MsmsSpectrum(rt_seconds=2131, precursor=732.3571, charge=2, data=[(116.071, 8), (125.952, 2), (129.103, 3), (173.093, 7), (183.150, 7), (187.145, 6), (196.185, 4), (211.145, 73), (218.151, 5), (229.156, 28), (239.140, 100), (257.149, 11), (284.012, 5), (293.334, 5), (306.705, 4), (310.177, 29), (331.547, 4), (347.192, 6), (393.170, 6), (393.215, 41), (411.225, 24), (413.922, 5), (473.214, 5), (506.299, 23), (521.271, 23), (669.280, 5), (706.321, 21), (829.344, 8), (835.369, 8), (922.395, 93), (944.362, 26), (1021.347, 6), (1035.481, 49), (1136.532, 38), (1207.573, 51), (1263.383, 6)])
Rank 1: (ac)-TLATLSENNMEAK
Assignment confidence: firm, 99%
Also possible: none found
Molecular formula: C60H102N16O24S
Cleavages seen: 8 of 12
Species: Homo sapiens
Precursor neutral mass: 1462.700 Da
Ion assignments: 239.140 = b2-H2O, 922.395 = y8, 1207.573 = y11, 1035.481 = y9, 1136.532 = y10, 310.177 = b3-H2O, 229.156 = a2, 411.225 = b4-H2O, 706.321 = y6, 257.149 = b2, 116.071 = a1, 835.369 = y7, 173.093 = internal AT, 347.192 = y3, 218.151 = y2, 129.103 = y1-H2O

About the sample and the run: The sample under study is from Homo sapiens. enzyme=trypsin. Spectra were acquired by HCD fragmentation.